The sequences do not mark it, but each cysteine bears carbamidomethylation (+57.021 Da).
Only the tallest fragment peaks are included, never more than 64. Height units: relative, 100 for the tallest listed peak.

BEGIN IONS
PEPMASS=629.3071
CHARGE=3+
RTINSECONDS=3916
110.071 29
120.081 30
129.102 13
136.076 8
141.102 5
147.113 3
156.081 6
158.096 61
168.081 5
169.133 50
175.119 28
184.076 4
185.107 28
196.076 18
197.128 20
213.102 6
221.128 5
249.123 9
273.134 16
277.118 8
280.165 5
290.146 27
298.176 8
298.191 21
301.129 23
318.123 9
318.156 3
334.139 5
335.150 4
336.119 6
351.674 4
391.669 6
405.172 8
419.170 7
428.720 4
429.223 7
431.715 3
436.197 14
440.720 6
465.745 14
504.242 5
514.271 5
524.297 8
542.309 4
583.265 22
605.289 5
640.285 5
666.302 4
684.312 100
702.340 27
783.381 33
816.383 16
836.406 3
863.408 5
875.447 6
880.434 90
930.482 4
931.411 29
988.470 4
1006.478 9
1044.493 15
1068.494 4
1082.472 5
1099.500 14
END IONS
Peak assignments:
* 110.071 = immonium H
* 120.081 = immonium F
* 136.076 = immonium Y
* 168.081 = y2 2+
* 169.133 = int PV-CO
* 175.119 = y1
* 197.128 = int PV
* 221.128 = int TF-CO
* 249.123 = int TF
* 273.134 = a2
* 277.118 = int FE
* 280.165 = int PVT-H2O
* 298.176 = int PVT
* 301.129 = b2
* 318.123 = y2-NH3
* 334.139 = int FEG
* 335.150 = y2
* 419.170 = y3-NH3
* 429.223 = b3
* 431.715 = y7-H2O 2+
* 436.197 = y3
* 440.720 = y7 2+
* 524.297 = b4-H2O
* 542.309 = b4
* 583.265 = y4
* 666.302 = y5-H2O
* 684.312 = y5
* 783.381 = y6
* 863.408 = y7-NH3
* 875.447 = b7
* 880.434 = y7
* 988.470 = b8-H2O
* 1006.478 = b8
* 1068.494 = y9
Rank 1: HYKIFEGMPVTFTCR
Conf.: 0.99
Mods: only the fixed ones; Calculated monoisotopic mass: 1884.9015 Da; Precursor mass error: -1.1 ppm; Protein: Palladin (PALLD, Q8WX93); Protein positions: 1009-1023; Neutral mass: 1884.899 Da; Residues whose order the peaks leave open: H1-Y2, F5-E6

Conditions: The sample material stems from Homo sapiens. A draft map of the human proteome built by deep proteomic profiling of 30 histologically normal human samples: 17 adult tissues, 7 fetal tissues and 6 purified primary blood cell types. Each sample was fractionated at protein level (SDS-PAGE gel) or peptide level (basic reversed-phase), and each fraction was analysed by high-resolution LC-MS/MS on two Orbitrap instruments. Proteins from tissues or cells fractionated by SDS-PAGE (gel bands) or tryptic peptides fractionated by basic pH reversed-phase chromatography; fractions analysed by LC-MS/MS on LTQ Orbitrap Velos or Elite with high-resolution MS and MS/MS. The sample: clinical group: histologically normal; time: adult; material: rectum; extract: basic reversed-phase peptide fractionation; method: basic reversed-phase fractionation, LTQ Orbitrap Elite; fraction: 04. The digesting enzyme was trypsin. The peptide ions were fragmented by HCD.